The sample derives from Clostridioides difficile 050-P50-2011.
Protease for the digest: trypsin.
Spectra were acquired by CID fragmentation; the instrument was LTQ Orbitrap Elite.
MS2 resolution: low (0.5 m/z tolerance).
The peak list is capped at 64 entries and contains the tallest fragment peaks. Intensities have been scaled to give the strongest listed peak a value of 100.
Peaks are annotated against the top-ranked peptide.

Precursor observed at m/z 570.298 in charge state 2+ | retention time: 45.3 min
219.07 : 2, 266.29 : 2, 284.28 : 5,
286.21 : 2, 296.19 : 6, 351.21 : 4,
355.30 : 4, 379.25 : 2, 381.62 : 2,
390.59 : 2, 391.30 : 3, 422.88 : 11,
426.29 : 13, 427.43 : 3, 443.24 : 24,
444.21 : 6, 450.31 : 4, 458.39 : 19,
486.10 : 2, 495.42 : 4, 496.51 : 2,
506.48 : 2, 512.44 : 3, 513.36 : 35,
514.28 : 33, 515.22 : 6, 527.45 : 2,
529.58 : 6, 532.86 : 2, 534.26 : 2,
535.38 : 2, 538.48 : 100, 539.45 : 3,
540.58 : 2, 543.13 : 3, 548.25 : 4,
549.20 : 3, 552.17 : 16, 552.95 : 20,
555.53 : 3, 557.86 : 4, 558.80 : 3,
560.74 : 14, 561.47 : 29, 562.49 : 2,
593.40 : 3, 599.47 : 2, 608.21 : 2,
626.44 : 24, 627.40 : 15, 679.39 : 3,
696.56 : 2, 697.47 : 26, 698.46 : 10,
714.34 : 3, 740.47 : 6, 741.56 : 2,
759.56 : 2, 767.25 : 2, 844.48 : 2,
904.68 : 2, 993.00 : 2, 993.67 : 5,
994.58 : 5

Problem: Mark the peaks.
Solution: {"284.28": "y2", "355.30": "y3", "426.29": "y4", "513.36": "y5", "626.44": "y6", "697.47": "y7", "844.48": "y8", "422.88": "y8++", "458.39": "y9++", "296.19": "b3", "443.24": "b4", "627.40": "b6", "714.34": "b7", "993.67": "b10", "266.29": "y2-H2O", "495.42": "y5-H2O", "679.39": "y7-H2O", "561.47": "parent-H2O++", "427.43": "y4 iso1", "444.21": "b4 iso1", "698.46": "y7 iso1"}

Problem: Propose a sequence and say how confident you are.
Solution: [-17.0265]-QIAM[+15.9949]ALSAAHK [confident]